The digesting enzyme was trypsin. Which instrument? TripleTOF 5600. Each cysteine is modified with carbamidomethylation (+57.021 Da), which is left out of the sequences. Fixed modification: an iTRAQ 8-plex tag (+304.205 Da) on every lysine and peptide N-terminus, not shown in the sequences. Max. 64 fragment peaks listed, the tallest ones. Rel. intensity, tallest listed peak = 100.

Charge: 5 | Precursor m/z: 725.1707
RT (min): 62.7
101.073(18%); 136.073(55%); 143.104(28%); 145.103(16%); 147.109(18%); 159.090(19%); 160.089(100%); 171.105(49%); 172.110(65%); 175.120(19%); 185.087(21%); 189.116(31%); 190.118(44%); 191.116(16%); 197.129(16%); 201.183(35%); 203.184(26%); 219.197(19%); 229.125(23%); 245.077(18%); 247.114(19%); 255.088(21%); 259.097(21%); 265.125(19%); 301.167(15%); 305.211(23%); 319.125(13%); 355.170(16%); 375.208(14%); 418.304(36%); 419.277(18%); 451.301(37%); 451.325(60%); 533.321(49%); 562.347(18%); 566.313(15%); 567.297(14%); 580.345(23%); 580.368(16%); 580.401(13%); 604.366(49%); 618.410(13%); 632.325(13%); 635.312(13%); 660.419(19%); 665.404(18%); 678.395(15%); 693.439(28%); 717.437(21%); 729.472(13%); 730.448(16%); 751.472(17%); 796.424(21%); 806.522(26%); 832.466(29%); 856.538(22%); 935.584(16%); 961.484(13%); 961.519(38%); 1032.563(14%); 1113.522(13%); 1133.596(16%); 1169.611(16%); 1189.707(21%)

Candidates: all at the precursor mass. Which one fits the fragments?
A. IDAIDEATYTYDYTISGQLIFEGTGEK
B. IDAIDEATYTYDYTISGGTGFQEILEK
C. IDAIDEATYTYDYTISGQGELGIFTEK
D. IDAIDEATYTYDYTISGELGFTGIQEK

Which one? B, IDAIDEATYTYDYTISGGTGFQEILEK. For the b and y ions, the match counts are 10 for A, 13 for B, 10 for C and 10 for D.

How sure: very high
Explained peaks: {"136.073": "imm. Y", "418.304": "b1", "451.325": "y1", "533.321": "b2", "562.347": "y2-H2O", "580.368": "y2", "604.366": "b3", "693.439": "y3", "717.437": "b4", "806.522": "y4", "832.466": "b5", "935.584": "y5", "961.519": "b6", "1032.563": "b7", "1133.596": "b8"}